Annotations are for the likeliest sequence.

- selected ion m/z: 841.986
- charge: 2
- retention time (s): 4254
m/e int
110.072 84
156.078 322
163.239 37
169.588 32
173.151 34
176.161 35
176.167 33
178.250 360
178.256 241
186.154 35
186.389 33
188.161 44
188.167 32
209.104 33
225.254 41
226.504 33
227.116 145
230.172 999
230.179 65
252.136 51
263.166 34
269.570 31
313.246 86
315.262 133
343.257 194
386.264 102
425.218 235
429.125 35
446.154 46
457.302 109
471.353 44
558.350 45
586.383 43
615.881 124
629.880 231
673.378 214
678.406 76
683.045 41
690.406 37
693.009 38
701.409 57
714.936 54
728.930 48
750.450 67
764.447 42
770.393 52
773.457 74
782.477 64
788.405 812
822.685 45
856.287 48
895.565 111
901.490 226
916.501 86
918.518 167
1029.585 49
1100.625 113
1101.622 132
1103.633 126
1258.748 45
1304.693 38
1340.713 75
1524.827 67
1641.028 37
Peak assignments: 156.08 (y1 +H), 227.12 (y2 +A), 425.22 (y4 +PT), 782.48 (y5 +K[+229.1629]), 895.57 (y6 +I), 1340.71 (y10), 343.26 (b1 +[+229.1629]-L), 457.30 (b2 +N), 558.35 (b3 +T), 673.38 (b4 +D), 788.41 (b5 +D), 901.49 (b6 +I), 1258.75 (b7 +K[+229.1629]), 629.88 (b7^2+), 678.41 (b8^2+ +P), 728.93 (b9^2+ +T), 764.45 (b10^2+ +A), 209.10 (y2-H2O), 770.39 (b5-H2O), 315.26 (a1), 446.15 (int NTDD), 471.35 (int IK[+229.1629]), 586.38 (int DIK[+229.1629]), 701.41 (int DDIK[+229.1629]), 110.07 (H immonium), 230.17 (tag ion)
Suggested sequence: [+229.1629]-LNTDDIK[+229.1629]PTAH
How sure: 99%
Calculated mass: 1681.9405 Da
Explained intensity: 62%
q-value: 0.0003
Species: Desulfitobacterium hafniense
Precursor neutral mass: 1681.957 Da
Cleavage: one end was not made by the enzyme

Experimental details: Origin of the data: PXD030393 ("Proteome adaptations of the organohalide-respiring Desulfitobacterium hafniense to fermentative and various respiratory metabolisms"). The biological source of the sample is Desulfitobacterium hafniense DCB-2. Conditions of this sample: strain: DCB-2; material: cells; extract: OFF-Gel peptide fraction; fraction: 05. Protease for the digest: trypsin. The mass spectrometer used was Orbitrap Fusion Lumos, with HCD as the fragmentation method.